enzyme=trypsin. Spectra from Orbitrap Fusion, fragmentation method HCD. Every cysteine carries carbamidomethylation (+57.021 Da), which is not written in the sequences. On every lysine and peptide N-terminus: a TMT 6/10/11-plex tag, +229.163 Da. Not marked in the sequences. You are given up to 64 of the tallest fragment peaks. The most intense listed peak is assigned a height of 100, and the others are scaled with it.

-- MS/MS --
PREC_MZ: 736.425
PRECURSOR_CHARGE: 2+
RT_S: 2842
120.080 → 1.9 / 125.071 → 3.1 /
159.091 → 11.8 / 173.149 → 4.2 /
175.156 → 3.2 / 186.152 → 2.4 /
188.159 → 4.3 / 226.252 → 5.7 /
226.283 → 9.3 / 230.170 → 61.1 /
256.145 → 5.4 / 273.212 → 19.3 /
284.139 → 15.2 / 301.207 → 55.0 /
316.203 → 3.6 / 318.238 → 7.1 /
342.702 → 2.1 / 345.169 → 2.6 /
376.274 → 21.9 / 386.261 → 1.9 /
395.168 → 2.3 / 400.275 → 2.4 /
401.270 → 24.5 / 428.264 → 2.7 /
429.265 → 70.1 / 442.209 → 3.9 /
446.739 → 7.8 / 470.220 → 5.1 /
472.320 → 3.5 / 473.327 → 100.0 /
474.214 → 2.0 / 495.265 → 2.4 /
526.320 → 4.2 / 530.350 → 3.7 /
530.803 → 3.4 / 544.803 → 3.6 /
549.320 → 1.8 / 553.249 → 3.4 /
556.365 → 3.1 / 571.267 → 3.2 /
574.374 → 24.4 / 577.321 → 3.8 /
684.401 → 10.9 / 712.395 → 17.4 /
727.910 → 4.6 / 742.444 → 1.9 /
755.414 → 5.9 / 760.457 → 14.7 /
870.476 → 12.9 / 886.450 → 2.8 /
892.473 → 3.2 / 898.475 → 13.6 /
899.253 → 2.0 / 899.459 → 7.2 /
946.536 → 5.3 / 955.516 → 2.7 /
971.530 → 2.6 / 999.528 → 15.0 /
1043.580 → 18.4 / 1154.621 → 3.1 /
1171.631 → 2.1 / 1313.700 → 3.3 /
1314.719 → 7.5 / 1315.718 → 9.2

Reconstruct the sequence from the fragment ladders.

The neutral mass of the precursor (m/z 736.425, 2+) is 1470.835 Da.

y ladder (C-terminus first), start = water + proton (19.018):
y1 376.274: +357.256 = K(+229.16)
y2 473.327: +97.053 = P
y3 574.374: +101.047 = T
y4 760.457: +186.083 = W
y5 946.536: +186.079 = W
y6 1043.580: +97.044 = P
y7 1171.631: +128.051 = Q
Subtract the last y ion from the whole peptide (MH+): 300.21 = A with the terminal +229.16

b series read N-terminus first; origin at a proton (1.007):
b1 301.207: +300.200 = A with the terminal +229.16
b2 429.265: +128.058 = Q
b3 526.320: +97.055 = P
b4 712.395: +186.075 = W
b5 898.475: +186.080 = W
b6 999.528: +101.053 = T
The whole peptide (MH+ - H2O) lies 454.30 above the last b ion, matching perhaps K(+229.16) + P (order unknown)

So the match is AQPWWTPK, and its mass works out to 1470.839 Da.

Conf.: confident
Ion assignments: 159.09: immonium W, 230.17: whole tag, 256.15: internal PW-CO, 273.21: a(1), 284.14: internal PW, 301.21: b(1), 376.27: y(1), 401.27: a(2), 429.27: b(2), 470.22: internal PWW, 473.33: y(2), 474.21: internal WWT, 526.32: b(3), 556.37: y(3)-H2O, 571.27: internal PWWT, 574.37: y(3), 577.32: y(7)-H2O++, 684.40: a(4), 712.40: b(4), 727.91: p-NH3++, 742.44: y(4)-H2O, 760.46: y(4), 870.48: a(5), 898.48: b(5), 946.54: y(5), 971.53: a(6), 999.53: b(6), 1043.58: y(6), 1154.62: y(7)-NH3, 1171.63: y(7)